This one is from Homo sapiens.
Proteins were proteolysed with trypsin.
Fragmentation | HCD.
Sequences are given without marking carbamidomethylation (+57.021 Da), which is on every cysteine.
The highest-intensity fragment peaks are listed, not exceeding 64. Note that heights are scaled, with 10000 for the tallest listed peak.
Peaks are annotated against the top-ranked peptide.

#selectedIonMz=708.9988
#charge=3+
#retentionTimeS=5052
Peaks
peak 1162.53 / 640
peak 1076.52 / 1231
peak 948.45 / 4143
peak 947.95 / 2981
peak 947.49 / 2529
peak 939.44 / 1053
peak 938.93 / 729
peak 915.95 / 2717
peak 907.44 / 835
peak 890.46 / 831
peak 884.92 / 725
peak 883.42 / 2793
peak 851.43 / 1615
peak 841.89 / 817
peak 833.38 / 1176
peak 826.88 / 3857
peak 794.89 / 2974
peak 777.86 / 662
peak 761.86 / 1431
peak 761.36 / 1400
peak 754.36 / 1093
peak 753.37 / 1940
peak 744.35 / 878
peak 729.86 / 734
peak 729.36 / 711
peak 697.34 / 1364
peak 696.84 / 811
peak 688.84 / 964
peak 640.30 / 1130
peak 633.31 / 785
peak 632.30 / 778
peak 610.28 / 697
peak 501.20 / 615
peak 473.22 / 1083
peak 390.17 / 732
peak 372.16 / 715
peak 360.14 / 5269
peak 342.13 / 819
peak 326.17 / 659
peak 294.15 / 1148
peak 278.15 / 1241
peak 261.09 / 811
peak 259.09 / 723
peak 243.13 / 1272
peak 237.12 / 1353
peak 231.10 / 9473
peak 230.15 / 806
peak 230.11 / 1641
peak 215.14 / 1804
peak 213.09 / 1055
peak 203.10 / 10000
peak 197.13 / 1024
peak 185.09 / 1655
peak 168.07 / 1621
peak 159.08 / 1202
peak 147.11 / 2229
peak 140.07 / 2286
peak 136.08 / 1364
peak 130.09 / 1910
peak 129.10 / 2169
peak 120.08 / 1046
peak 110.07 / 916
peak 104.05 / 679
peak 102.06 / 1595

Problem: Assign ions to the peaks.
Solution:
E immonium	102.06
M immonium	104.05
y1-H2O	129.10
y1-NH3	130.09
y1	147.11
internal LT-H2O	197.13
a2	203.10
b2-H2O	213.09
internal LT	215.14
y2-CH4SO	230.15
b2	231.10
internal EL	243.13
internal EE	259.09
internal ME	261.09
y2	294.15
b3-H2O	342.13
b3	360.14
internal ELM[+15.9949]	390.17
b4	473.22
y5-H2O	632.30
y10++	640.30
y11++	696.84
y11++ M+1	697.34
y12-CH4SO++	729.36
y12-CH4SO++ M+1	729.86
y12++	761.36
y12++ M+1	761.86
y13-CH4SO++	794.89
y13++	826.88
y14-CH4SO++	851.43
y14++	883.42
y15-CH4SO++	915.95
y15-H2O++	938.93
y15-NH3++	939.44
y15++	947.95
y15++ M+1	948.45

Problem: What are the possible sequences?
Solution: TEELMELTDEQRNELM[+15.9949]K, probability 85% or TEELM[+15.9949]ELTDEQRNELMK, probability 15%

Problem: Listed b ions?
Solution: b2, b3 and b4.

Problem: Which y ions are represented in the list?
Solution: y1, y2, y10, y11, y12, y13, y14 and y15.